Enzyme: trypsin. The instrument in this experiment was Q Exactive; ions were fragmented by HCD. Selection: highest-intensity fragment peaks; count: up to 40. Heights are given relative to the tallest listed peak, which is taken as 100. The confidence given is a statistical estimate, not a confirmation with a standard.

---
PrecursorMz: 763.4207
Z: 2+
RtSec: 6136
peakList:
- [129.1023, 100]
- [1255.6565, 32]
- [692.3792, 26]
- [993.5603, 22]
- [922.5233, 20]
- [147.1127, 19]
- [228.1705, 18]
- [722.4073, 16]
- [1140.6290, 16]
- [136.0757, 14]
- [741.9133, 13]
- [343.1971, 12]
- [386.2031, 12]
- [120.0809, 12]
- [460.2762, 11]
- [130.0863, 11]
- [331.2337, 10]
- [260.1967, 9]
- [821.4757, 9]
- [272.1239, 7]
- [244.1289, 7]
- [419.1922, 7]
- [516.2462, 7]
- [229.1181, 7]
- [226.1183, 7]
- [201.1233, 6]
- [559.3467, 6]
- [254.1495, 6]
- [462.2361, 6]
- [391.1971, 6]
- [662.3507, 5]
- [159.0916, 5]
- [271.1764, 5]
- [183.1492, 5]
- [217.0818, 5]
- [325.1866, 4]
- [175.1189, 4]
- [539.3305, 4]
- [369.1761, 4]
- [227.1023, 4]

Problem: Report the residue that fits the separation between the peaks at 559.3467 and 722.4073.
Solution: The match is tyrosine (Y): gap 163.0606, residue mass 163.0633.

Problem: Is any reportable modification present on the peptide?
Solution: Yes, carbamylation on the N-terminus.

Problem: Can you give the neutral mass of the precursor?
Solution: Computed: 1524.827 Da. Method: (m/z − 1.00728) × 2.

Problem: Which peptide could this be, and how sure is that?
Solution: (+43.01)-VKDFATVYVEAIK
How sure: very likely, 90%
Not ruled out: none close

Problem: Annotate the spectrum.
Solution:
* 147.1127 = y1
* 260.1967 = y2
* 331.2337 = y3
* 460.2762 = y4
* 559.3467 = y5
* 722.4073 = y6
* 821.4757 = y7
* 922.5233 = y8
* 993.5603 = y9
* 1140.6290 = y10
* 1255.6565 = y11
* 692.3792 = y12²⁺
* 271.1764 = b2
* 386.2031 = b3
* 129.1023 = y1-H2O
* 130.0863 = y1-NH3
* 254.1495 = b2-NH3
* 369.1761 = b3-NH3
* 516.2462 = b4-NH3
* 201.1233 = internal-TV
* 229.1181 = internal-VE
* 244.1289 = internal-KD
* 391.1971 = internal-KDF
* 462.2361 = internal-KDFA
* 120.0809 = F immonium
* 136.0757 = Y immonium

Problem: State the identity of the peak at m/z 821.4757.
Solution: That peak, m/z 821.4757, is y7: the last 7 residues (VYVEAIK), charge 1+.

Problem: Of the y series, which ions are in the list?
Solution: y1, y2, y3, y4, y5, y6, y7, y8, y9, y10, y11 and y12.

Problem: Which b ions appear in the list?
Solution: b2 and b3.

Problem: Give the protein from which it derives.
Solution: Apolipoprotein A-I (APOA1, P15497, Bos taurus), residues 34 to 46.